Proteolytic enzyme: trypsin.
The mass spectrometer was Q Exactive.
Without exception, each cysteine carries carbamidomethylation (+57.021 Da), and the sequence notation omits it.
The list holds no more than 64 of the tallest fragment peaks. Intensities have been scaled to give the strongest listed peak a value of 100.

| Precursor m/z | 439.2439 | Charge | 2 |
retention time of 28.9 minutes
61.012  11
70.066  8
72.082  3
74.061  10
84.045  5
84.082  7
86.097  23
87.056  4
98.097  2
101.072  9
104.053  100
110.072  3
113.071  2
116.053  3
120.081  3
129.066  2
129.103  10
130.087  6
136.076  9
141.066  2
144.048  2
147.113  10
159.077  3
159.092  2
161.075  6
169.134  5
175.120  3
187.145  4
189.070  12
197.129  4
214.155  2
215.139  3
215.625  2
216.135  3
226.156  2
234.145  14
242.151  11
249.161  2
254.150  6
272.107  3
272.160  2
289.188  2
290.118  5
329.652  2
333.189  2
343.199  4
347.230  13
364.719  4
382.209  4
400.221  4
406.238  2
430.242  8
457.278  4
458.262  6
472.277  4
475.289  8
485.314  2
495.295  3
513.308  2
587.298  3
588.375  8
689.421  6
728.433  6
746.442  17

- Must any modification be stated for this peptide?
  No modifications to list.

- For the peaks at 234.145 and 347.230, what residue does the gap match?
  They sit 113.085 apart, and that matches leucine or isoleucine (L/I) (residue mass 113.084).

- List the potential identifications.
  MGTLQLSK (almost certain)

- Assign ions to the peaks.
  * 147.113 = y1
* 234.145 = y2
* 347.230 = y3
* 475.289 = y4
* 588.375 = y5
* 689.421 = y6
* 746.442 = y7
* 189.070 = b2
* 290.118 = b3
* 129.103 = y1-H2O
* 130.087 = y1-NH3
* 216.135 = y2-H2O
* 457.278 = y4-H2O
* 458.262 = y4-NH3
* 728.433 = y7-H2O
* 364.719 = y7-H2O++
* 272.107 = b3-H2O
* 161.075 = a2
* 430.242 = p-H2O++
* 141.066 = GT-H2O internal
* 159.077 = GT internal
* 187.145 = TL-CO internal
* 197.129 = TL-H2O internal
* 214.155 = LQ-CO internal
* 215.139 = TL internal
* 242.151 = LQ internal
* 254.150 = GTL-H2O internal
* 272.160 = GTL internal
* 343.199 = TLQ internal
* 400.221 = GTLQ internal
* 74.061 = imm(T)
* 84.045 = imm(Q-NH3)
* 84.082 = imm(K-NH3)
* 86.097 = imm(L/I)
* 101.072 = imm(Q)
* 104.053 = imm(M)

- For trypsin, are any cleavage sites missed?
  No missed sites.

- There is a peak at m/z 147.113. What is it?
  Ion: y1. m/z: 147.113. Corresponds to the last residue (K), charge 1+.